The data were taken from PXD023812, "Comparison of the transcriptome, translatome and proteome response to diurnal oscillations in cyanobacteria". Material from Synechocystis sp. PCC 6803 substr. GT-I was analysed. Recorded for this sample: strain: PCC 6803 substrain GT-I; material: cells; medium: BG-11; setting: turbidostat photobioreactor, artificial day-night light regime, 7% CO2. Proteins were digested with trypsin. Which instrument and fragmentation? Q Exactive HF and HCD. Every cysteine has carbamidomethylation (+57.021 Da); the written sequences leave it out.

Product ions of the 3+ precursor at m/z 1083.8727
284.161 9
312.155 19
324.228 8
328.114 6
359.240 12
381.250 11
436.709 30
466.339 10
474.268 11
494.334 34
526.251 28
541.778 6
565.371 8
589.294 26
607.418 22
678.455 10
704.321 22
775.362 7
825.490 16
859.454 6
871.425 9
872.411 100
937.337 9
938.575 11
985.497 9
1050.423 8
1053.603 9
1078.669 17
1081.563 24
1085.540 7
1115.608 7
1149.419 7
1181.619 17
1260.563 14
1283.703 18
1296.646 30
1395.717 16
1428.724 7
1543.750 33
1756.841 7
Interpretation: LGIPIIAM(ox)LDTNCDPDVVDVPIPAN(deam)DDAIR
P(correct): 0.99
Could also be: -
PTMs: oxidation on M8 and deamidation on N25; Mass error: +0.6 ppm; Protein match: Small ribosomal subunit protein uS2 (rpsB, P74071); Species: Synechocystis sp.; Residues the ladder does not order: L1-P4, T11-C13, P15-V17, A28-R30
Fragment assignments: 312.155 -> internal PDV | 324.228 -> internal IPI | 328.114 -> internal DPD | 359.240 -> y3 | 381.250 -> b4 | 436.709 -> y8^2 | 466.339 -> a5 | 474.268 -> y4 | 494.334 -> b5 | 526.251 -> internal PDVVD | 541.778 -> y10^2 | 589.294 -> y5 | 607.418 -> b6 | 678.455 -> b7 | 704.321 -> y6 | 775.362 -> y7 | 825.490 -> b8 | 872.411 -> y8 | 938.575 -> b9 | 985.497 -> y9 | 1053.603 -> b10 | 1181.619 -> y11 | 1296.646 -> y12 | 1395.717 -> y13 | 1428.724 -> b13 | 1543.750 -> b14